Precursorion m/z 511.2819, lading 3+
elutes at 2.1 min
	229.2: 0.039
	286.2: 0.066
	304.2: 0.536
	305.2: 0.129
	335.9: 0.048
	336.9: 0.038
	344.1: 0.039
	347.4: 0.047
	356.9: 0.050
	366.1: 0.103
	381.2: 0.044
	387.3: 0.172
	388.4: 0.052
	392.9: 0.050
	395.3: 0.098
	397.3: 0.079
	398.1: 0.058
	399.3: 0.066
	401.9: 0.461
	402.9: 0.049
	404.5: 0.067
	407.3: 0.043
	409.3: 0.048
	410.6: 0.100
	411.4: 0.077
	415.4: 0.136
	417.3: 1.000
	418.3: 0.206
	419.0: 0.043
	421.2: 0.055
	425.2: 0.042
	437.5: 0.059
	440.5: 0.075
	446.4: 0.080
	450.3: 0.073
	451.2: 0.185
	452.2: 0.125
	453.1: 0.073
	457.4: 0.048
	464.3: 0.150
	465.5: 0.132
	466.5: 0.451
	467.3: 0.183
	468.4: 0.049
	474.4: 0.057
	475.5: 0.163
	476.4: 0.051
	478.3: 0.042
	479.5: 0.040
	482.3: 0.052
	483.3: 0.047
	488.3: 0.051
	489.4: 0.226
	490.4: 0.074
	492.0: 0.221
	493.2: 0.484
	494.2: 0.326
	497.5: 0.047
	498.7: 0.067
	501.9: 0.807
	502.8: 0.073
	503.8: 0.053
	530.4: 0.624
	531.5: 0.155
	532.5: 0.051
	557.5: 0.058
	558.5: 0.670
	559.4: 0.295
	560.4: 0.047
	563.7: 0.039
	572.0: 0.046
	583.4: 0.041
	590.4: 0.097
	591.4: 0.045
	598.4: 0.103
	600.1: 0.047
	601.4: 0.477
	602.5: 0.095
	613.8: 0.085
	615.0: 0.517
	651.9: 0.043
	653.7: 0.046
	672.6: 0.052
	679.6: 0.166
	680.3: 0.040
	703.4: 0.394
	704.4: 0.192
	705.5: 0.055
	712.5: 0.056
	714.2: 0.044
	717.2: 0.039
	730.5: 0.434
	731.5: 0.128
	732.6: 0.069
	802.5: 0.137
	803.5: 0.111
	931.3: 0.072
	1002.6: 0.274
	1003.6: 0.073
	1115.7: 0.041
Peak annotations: {"y3": 417.3, "b9 2+": 501.9, "b10 2+": 558.5, "y4": 530.4, "y2": 304.2, "b11 2+": 615.0, "y5": 601.4, "b7 2+": 401.9, "b8 2+": 466.5, "y6": 730.5, "b6": 703.4, "b9": 1002.6, "y3 13C": 418.3, "b6 13C": 704.4, "b12 2+": 679.6, "y4 13C": 531.5, "b7": 802.5, "y7 2+": 415.4, "y6 13C": 731.5, "y6 2+": 366.1, "b5": 590.4, "y5 13C": 602.5, "b9 13C": 1003.6, "y3-H2O": 399.3, "b5 13C": 591.4, "y5-H2O": 583.4, "b10": 1115.7}
Leading candidate: (+42.01)-FLTADIVEAILER
How sure: 85%
Next best: another sequence or form, probability 15%
Modifications: acetylation on the N-terminus; Monoisotopic mass: 1530.8294 Da; Share of listed intensity explained: 57%; Cleavages seen: 8 of 12

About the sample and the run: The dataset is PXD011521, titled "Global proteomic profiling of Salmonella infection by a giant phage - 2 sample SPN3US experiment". Proteins were subjected to digestion with trypsin. MS/MS acquired on LTQ Orbitrap Velos. Expect fragment mass errors of up to 0.5 m/z.